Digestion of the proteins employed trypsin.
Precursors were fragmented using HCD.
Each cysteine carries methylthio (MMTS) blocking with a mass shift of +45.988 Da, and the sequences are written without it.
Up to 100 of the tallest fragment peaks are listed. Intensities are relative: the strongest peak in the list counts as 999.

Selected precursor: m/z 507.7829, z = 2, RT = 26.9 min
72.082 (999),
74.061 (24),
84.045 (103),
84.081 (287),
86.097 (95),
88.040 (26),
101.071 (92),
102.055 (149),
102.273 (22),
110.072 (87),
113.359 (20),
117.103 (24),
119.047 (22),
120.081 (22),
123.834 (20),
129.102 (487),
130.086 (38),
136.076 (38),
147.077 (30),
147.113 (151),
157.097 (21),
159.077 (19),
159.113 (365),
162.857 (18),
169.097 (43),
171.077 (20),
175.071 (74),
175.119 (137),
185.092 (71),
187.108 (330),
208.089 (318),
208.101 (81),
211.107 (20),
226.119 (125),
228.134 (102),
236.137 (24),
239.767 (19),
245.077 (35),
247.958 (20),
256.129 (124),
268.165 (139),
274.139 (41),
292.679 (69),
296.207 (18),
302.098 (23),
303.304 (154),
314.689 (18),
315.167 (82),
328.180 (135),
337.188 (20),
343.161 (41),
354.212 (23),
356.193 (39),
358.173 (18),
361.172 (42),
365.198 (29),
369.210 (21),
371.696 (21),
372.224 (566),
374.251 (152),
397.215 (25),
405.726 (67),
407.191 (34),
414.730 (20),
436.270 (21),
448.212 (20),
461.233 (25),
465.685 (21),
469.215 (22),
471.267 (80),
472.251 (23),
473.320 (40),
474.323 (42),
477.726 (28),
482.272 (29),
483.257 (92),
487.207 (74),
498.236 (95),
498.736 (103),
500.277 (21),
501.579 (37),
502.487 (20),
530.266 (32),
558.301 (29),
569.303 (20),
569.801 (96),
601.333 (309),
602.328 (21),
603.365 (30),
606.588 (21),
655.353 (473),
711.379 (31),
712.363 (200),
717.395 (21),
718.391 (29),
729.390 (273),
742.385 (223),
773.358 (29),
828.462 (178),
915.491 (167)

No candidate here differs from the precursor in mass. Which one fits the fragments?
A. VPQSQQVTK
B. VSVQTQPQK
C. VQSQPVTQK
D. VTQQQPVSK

VSVQTQPQK, choice B. Compare the matched b and y ions: 2 for A, 10 for B, 4 for C and 2 for D.

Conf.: 99%
Explained peaks: 72.082: imm V, 372.224: y3, 129.102: y1-H2O, 159.113: a2, 187.108: b2, 601.333: y5, 84.081: imm K-NH3, 729.390: y6, 712.363: y6-NH3, 828.462: y7, 915.491: y8, 147.113: y1, 268.165: b3-H2O, 226.119: int QP, 84.045: imm Q-NH3, 228.134: int VQ, 101.071: imm Q, 483.257: y4-NH3, 315.167: int SVQ, 405.726: y7-H2O(2+), 169.097: b2-H2O, 356.193: y6-H2O(2+), 130.086: y1-NH3, 711.379: y6-H2O, 482.272: y4-H2O, 365.198: y6(2+), 74.061: imm T, 354.212: y3-H2O, 500.277: y4, 414.730: y7(2+), 358.173: int QTQ